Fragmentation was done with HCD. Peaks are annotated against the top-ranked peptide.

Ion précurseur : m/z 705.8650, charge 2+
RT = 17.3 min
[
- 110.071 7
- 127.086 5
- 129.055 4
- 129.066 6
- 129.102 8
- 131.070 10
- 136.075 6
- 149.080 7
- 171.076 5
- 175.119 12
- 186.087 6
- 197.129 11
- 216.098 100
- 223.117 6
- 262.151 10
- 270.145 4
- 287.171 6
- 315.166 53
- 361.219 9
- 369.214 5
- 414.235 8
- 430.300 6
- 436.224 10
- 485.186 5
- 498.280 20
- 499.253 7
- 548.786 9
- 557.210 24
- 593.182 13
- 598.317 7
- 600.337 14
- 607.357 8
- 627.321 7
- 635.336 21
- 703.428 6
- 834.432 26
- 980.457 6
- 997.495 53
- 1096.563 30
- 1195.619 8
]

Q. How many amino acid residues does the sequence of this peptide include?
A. A total of 12 residues.

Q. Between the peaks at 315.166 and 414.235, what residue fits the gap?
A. A gap of 99.069 fits valine (V), residue mass 99.068.

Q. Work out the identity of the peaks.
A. {"y1 +R": 175.12, "y2 +S": 262.15, "y3 +V": 361.22, "y4 +H": 498.28, "y5 +H": 635.34, "y7 +QA": 834.43, "y8 +Y": 997.50, "y8++": 499.25, "y9 +V": 1096.56, "y9++": 548.79, "y10++ +V": 598.32, "b2 +TN": 216.10, "b3 +V": 315.17, "b4 +V": 414.24, "a3": 287.17, "Imm-H": 110.07, "Imm-Y": 136.08}

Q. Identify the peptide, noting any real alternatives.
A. TNVVYQAHHVSR [confident]

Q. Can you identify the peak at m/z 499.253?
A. At m/z 499.253 the ion is y8++, which denotes the last 8 residues (YQAHHVSR), charge 2+.

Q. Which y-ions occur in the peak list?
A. y1, y2, y3, y4, y5, y7, y8, y9 and y10.